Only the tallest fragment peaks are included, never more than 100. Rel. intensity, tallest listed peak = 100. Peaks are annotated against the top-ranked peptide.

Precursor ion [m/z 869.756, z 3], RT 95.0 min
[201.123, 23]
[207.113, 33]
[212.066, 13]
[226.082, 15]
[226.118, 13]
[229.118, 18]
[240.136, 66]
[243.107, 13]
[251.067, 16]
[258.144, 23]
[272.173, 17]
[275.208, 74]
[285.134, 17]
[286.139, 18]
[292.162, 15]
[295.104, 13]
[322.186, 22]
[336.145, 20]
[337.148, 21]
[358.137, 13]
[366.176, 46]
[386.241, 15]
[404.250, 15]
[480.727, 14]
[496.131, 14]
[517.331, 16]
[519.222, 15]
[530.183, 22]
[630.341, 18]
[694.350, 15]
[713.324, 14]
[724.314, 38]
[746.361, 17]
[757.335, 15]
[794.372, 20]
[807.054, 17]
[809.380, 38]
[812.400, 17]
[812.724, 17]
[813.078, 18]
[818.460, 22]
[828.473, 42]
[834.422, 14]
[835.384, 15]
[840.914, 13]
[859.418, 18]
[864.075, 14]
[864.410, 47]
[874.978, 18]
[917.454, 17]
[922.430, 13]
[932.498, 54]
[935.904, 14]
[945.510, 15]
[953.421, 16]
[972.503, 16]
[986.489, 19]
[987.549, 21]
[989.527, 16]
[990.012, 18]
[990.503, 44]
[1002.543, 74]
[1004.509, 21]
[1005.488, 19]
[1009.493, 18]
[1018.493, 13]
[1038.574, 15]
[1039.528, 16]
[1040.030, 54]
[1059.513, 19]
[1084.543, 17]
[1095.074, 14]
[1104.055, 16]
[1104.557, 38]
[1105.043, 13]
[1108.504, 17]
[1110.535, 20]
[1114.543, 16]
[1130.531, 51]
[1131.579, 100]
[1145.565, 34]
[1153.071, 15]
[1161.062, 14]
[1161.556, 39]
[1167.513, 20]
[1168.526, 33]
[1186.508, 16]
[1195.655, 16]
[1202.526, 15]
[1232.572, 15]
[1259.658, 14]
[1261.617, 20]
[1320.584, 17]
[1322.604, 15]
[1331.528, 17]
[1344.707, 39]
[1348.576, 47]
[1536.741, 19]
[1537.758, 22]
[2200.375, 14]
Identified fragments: y2 = 275.208, internal-NNE = 358.137, y3-H2O = 386.241, y3 = 404.250, y4 = 517.331, b5 = 530.183, y10 2+ = 630.341, y20 3+ = 812.400, precursor-NH3 3+ = 864.075, y14 2+ = 874.978, y15 2+ = 932.498, y7 = 945.510, y16 2+ = 990.012, y8 = 1002.543, y17 2+ = 1039.528, y18-H2O 2+ = 1095.074, y18 2+ = 1104.055, y18 2+ isotope = 1104.557, y9-NH3 = 1114.543, y9 = 1131.579, y19 2+ = 1161.062, b11-H2O = 1167.513, y10 = 1259.658, a12 = 1320.584, b12-NH3 = 1331.528, b12 = 1348.576
Call: GDNNEVDDRGLYKEGQNWLEKK
Posterior probability: 0.99
Modifications: none; Backbone bonds with an ion: 14 of 21; Taxon: Homo sapiens; Precursor neutral mass: 2606.246 Da; Residues whose order the peaks leave open: G1-D2, R9-Y12, Q16-W18

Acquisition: Organism of origin: Homo sapiens. Conditions of this sample: material: colon mucosa biopsy (sigmoid); clinical group: ulcerative colitis (non-inflamed tissue); method: nanoLC C18, Q Exactive Plus, positive DDA, label-free. The proteins were cleaved with trypsin. The data were collected using HCD fragmentation.